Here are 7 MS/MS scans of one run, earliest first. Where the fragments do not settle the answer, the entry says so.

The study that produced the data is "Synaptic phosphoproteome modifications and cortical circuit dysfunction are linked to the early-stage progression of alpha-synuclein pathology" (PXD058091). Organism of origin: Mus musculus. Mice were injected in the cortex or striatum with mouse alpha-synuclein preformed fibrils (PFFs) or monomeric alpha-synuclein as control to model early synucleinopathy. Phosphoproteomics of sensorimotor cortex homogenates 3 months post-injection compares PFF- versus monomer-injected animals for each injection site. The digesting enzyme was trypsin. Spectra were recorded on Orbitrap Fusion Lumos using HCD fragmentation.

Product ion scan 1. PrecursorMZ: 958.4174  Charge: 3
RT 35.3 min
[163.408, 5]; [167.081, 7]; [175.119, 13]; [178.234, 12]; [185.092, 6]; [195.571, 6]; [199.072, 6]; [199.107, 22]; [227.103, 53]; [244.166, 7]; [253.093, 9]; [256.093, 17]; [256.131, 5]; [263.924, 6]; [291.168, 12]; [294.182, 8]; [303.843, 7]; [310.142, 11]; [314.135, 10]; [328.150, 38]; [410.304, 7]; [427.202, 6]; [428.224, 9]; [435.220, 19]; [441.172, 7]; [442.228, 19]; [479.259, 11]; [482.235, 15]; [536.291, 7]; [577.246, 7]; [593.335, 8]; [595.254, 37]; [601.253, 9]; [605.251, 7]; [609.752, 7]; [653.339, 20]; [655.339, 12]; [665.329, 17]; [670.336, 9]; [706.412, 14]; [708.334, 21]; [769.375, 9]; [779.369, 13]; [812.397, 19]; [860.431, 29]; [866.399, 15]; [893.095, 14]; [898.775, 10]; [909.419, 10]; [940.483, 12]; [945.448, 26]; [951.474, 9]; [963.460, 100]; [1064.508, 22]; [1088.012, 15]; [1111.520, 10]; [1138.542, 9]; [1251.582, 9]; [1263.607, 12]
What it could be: unassigned

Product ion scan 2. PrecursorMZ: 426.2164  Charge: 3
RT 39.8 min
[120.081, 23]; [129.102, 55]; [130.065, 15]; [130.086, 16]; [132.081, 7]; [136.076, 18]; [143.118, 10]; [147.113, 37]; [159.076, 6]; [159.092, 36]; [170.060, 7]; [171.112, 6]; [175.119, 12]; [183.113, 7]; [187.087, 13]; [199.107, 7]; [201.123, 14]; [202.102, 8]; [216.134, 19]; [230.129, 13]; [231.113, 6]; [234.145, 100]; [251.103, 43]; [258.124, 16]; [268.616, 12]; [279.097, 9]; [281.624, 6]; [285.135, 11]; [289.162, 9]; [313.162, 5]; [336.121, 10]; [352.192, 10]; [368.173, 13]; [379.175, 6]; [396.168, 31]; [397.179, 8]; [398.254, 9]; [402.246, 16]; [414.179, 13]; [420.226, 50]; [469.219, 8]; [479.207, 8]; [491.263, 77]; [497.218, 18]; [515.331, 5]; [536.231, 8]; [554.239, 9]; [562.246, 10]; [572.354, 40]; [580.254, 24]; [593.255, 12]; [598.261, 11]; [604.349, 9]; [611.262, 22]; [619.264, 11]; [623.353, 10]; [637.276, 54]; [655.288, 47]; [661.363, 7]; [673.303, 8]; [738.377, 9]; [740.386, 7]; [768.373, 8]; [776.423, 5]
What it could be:
1. EFHTTGLAWSK (firm, 99%)
Explained peaks: imm(F) at 120.081; y1-H2O at 129.102; y1-NH3 at 130.086; internal GL-CO at 143.118; y1 at 147.113; internal TG at 159.076; imm(W) at 159.092; internal GL at 171.112; y3-NH3(2+) at 202.102; y2-H2O at 216.134; internal AW-CO at 230.129; y2 at 234.145; internal AW at 258.124; internal FH at 285.135; b3-H2O at 396.168; b3 at 414.179; y3 at 420.226; y4 at 491.263; b4-H2O at 497.218; b5-H2O at 598.261; y5 at 604.349; b6-H2O at 655.288; y6 at 661.363; b6 at 673.303; b7-H2O at 768.373

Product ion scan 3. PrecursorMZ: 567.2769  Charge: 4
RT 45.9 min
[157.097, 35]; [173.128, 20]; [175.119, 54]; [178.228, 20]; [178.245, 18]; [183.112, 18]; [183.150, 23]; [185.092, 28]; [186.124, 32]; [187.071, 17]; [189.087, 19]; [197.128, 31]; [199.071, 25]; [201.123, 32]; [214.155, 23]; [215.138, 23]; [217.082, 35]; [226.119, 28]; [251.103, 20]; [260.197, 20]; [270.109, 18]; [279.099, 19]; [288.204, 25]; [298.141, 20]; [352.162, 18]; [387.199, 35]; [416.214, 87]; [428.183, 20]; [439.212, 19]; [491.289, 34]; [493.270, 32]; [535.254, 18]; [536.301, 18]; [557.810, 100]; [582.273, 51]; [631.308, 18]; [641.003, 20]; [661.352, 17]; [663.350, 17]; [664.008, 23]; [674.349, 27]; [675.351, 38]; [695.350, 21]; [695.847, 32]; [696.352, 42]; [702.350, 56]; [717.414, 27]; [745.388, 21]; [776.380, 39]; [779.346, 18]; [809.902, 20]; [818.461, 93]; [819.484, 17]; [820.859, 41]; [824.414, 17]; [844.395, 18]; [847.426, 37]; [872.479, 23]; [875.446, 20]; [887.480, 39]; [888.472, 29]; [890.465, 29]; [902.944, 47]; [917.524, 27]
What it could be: no reliable match

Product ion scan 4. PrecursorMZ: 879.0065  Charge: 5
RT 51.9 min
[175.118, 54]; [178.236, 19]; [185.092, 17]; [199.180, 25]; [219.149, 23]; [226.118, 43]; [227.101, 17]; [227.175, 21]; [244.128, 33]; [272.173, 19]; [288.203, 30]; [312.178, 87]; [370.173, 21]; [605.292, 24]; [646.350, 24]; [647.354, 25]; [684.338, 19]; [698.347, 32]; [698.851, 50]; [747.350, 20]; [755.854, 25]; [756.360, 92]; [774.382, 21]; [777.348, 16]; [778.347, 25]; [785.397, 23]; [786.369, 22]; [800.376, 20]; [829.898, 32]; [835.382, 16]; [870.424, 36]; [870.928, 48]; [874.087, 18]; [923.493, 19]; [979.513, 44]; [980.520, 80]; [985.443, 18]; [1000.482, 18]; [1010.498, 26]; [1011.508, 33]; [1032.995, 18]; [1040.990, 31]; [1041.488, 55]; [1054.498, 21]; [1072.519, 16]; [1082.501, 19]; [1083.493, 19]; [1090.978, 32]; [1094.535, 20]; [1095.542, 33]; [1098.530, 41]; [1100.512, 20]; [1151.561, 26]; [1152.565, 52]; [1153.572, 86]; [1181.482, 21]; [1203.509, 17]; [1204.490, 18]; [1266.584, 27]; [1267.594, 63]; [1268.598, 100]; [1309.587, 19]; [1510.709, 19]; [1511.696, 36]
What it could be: none found

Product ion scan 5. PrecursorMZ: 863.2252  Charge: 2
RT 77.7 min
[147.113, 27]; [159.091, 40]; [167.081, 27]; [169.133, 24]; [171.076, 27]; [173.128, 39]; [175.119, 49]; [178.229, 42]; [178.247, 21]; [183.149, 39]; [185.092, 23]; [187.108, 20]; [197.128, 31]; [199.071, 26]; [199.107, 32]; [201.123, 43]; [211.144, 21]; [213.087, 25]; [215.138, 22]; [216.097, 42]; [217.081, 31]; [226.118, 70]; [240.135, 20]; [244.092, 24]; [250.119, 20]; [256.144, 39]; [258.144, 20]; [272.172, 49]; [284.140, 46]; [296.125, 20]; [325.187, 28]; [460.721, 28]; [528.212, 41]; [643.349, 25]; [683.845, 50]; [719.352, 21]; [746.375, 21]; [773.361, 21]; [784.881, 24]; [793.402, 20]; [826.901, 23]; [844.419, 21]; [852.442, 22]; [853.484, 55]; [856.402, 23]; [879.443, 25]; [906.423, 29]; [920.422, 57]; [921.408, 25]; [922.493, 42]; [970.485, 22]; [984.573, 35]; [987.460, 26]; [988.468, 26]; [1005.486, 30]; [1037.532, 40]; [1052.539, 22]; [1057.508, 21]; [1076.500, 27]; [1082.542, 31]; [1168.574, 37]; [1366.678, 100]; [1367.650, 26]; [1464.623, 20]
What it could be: no reliable match

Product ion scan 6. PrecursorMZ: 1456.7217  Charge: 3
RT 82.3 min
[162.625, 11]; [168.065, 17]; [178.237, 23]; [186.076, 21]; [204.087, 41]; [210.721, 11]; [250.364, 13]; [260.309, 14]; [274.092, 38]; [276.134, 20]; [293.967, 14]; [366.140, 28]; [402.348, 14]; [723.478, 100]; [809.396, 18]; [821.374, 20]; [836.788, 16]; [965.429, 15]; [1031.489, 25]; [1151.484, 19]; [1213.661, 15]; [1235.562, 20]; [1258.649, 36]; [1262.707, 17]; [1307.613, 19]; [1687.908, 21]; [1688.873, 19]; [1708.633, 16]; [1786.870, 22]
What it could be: no reliable match

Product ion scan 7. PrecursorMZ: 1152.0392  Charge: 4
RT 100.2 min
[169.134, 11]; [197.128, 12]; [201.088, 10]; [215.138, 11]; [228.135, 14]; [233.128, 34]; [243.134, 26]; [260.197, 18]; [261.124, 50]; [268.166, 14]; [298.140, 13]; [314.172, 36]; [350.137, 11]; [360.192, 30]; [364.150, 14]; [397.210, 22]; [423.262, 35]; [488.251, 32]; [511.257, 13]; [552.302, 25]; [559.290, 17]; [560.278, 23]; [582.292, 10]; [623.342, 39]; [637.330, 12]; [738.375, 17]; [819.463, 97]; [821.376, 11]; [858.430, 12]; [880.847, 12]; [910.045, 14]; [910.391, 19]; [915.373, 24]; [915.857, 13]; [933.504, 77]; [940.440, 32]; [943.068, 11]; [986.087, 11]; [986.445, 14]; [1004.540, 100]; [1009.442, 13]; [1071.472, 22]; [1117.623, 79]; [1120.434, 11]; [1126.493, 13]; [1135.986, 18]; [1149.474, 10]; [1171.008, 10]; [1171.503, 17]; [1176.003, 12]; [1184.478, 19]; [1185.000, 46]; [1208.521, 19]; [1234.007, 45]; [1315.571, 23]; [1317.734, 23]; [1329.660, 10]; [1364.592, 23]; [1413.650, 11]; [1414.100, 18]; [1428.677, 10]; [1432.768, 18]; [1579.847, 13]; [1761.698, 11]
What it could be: no reliable match